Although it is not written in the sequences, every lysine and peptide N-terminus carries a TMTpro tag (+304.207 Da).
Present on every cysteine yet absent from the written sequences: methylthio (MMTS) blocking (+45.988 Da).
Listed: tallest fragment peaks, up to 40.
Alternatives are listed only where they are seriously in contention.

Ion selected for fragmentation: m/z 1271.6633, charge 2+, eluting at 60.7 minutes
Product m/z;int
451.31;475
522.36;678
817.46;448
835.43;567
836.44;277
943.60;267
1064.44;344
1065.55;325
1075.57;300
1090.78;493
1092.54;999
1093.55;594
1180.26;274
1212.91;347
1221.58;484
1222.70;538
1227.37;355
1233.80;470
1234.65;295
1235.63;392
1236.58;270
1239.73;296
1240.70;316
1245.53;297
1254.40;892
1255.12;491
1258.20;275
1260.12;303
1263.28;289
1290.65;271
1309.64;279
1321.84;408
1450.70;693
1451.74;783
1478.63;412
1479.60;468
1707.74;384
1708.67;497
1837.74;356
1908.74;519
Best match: ELSQNTDESGLNDEAIAK
Reliability: 90%
Chemical formula: C94[13C]14H178N24[15N]4O41
Mass error: +2.6 ppm
Cleavages seen: 8 of 17
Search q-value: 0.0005
Protein match: Replication factor C subunit 1 (RFC1, P35251)
Species: Homo sapiens
Neutral mass: 2541.312 Da
Residues the ladder does not order: E1-S3, Q4-D7, G10-L11, N12-D13, E14-I16
Ion assignments: y1 at 451.31 | y2 at 522.36 | y5-18 at 817.46 | y5 at 835.43 | y5 isotope at 836.44 | y7 at 1064.44 | b7-17 at 1075.57 | b7 at 1092.54 | b7 isotope at 1093.55 | b8 at 1221.58 | y9 at 1234.65 | b9-18 at 1290.65 | y10 at 1321.84 | y11 at 1450.70 | y11 isotope at 1451.74 | b11 at 1478.63 | b11 isotope at 1479.60 | b13 at 1707.74 | b13 isotope at 1708.67 | y15 at 1908.74

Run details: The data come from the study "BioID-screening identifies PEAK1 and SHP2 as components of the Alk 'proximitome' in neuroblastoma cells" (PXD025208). Sample source (organism): Homo sapiens. Recorded for this sample: strain: neuroblastoma cell line expressing inducible ALK-BirA*; material: cells; extract: streptavidin pull-down of biotinylated proteins. Enzyme: trypsin. Measured on Orbitrap Fusion Lumos (CID). Low-resolution MS/MS; allow 0.5 m/z on fragment masses.